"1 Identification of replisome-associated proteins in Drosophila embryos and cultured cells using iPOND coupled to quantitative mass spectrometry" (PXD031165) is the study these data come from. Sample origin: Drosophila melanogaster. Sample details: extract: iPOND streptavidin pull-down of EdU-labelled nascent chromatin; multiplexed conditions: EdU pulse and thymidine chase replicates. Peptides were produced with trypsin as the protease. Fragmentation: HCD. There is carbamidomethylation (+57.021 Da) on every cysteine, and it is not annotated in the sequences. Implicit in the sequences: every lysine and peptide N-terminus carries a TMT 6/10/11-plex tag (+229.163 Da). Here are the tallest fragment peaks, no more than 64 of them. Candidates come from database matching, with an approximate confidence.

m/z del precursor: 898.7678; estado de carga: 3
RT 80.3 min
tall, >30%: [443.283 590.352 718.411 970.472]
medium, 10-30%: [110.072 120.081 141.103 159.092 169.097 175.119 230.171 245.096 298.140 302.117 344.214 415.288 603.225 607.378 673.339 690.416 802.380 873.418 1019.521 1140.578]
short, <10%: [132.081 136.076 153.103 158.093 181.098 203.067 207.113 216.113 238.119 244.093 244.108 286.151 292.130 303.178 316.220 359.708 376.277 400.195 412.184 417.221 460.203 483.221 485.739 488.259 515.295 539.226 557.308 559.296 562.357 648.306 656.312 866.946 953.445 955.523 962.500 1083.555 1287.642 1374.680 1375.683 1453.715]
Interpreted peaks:
m/z 175.119: y1 +R
m/z 303.178: y2 +Q
m/z 417.221: y3 +N
m/z 488.259: y4 +A
m/z 559.296: y5 +A
m/z 673.339: y6 +N
m/z 802.380: y7 +E
m/z 873.418: y8 +A
m/z 970.472: y9 +P
m/z 485.739: y9++
m/z 1083.555: y10 +L
m/z 1140.578: y11 +G
m/z 1287.642: y12 +F
m/z 1374.680: y13 +S
m/z 344.214: b1 +N
m/z 443.283: b2 +V
m/z 590.352: b3 +F
m/z 718.411: b4 +Q
m/z 962.500: b6 +PM[Oxidation]
m/z 1019.521: b7 +G
m/z 158.093: y1-NH3
m/z 286.151: y2-NH3
m/z 400.195: y3-NH3
m/z 656.312: y6-NH3
m/z 953.445: y9-NH3
m/z 955.523: b7-CH4SO
m/z 316.220: a1
m/z 415.288: a2
m/z 562.357: a3
m/z 690.416: a4
m/z 141.103: int(PA-CO)
m/z 169.097: int(PA)
m/z 203.067: int(DS)
m/z 216.113: int(GW-CO)
m/z 244.093: int(EN)
m/z 244.108: int(GW)
m/z 245.096: int(PM[Oxidation])
m/z 292.130: int(SFG)
m/z 298.140: int(PAE)
m/z 302.117: int(PM[Oxidation]G)
m/z 412.184: int(PAEN)
m/z 483.221: int(PAENA)
m/z 603.225: int(PM[Oxidation]GWD)
m/z 120.081: imm(F)
m/z 159.092: imm(W)
m/z 230.171: whole tag
m/z 1375.683: y13 M+1
Match: NVFQPM[Oxidation]GWDSFGLPAENAANQR
Probability correct: 0.99
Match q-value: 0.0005
Protein: leucine--tRNA ligase (LeuRS-m, Q9VZ82)
Position in protein: 101-122
Protein's organism: Drosophila melanogaster
Measured neutral mass: 2693.282 Da
Order not shown by the fragments: P5-M6, W8-D9